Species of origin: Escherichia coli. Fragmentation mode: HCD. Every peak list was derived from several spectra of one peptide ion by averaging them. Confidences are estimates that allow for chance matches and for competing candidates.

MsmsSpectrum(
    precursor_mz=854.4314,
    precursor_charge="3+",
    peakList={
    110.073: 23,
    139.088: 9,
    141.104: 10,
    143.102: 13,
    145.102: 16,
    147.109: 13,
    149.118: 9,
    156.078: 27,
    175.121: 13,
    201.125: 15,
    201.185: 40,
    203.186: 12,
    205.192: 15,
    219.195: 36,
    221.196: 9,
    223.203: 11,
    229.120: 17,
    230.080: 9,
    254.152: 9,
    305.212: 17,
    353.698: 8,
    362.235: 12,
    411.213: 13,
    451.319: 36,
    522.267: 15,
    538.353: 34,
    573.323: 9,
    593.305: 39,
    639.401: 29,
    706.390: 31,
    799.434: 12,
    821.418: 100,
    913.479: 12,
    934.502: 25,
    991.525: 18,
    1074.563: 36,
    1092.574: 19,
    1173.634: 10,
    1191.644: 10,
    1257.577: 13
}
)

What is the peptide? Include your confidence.
(+304.21)-GC(+57.02)AIDIGTVIDNDNC(+57.02)TSK(+304.21)
Conf.: high, 99%

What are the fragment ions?
y1 = 451.319, y2 = 538.353, y3 = 639.401, y4 = 799.434, y5 = 913.479, y8 = 1257.577, b1 = 362.235, b2 = 522.267, b3 = 593.305, b4 = 706.390, b5 = 821.418, b6 = 934.502, b7 = 991.525, b8 = 1092.574, b9 = 1191.644, b8-H2O = 1074.563, b9-H2O = 1173.634, internal-TV = 201.125, internal-ID = 229.120, internal-DN = 230.080, whole tag = 305.212

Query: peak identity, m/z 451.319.
The annotation at m/z 451.319 is y1, which stands for the last residue (K), charge 1+.

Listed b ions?
b1, b2, b3, b4, b5, b6, b7, b8 and b9.